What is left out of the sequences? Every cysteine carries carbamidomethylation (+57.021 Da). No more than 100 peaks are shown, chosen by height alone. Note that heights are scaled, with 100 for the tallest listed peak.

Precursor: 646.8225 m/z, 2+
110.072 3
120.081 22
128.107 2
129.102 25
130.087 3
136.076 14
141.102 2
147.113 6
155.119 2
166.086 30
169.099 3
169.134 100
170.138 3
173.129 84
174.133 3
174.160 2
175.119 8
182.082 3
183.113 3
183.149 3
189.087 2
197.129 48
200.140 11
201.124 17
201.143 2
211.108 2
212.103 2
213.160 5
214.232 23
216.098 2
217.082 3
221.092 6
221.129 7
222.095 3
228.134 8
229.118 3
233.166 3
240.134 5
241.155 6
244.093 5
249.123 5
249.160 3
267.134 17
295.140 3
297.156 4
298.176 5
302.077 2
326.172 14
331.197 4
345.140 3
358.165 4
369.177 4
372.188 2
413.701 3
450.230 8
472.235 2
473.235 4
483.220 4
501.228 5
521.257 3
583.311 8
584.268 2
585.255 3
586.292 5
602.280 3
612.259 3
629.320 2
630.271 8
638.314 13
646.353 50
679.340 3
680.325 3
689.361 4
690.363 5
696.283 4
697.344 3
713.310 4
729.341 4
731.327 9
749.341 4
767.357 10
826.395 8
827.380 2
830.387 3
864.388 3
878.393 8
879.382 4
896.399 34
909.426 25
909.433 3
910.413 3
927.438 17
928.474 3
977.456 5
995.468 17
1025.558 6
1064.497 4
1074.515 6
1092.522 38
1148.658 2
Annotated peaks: 120.081 -> imm. F, 166.086 -> y1, 173.129 -> a2, 174.133 -> a2 M+1, 183.113 -> b2-H2O, 201.124 -> b2, 249.123 -> y2-H2O, 267.134 -> y2, 298.176 -> b3, 326.172 -> int. PVE, 345.140 -> int. NET, 372.188 -> int. EKN, 473.235 -> int. KNET, 501.228 -> int. EEKN, 583.311 -> int. PVEEK, 638.314 -> y5, 749.341 -> y6-H2O, 767.357 -> y6, 878.393 -> y7-H2O, 896.399 -> y7, 977.456 -> y8-H2O, 995.468 -> y8, 1074.515 -> y9-H2O, 1092.522 -> y9
Rank 1: SLPVEEKNETF
Match confidence: high, 99%
Modifications: none
Elemental formula: C57H89N13O21
Monoisotopic mass: 1291.6296 Da
Precursor mass error: +0.7 ppm
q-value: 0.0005
Specificity: one end was not made by the enzyme
Stretches of unproven order: S1-L2, K7-E9

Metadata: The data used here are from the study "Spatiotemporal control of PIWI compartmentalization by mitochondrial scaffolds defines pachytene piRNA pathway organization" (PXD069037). The sample under study is from Mus musculus. Enzyme: trypsin. The instrument was Q Exactive. Multiply charged fragments may be listed at their singly charged m/z, since the data were charge-deconvoluted.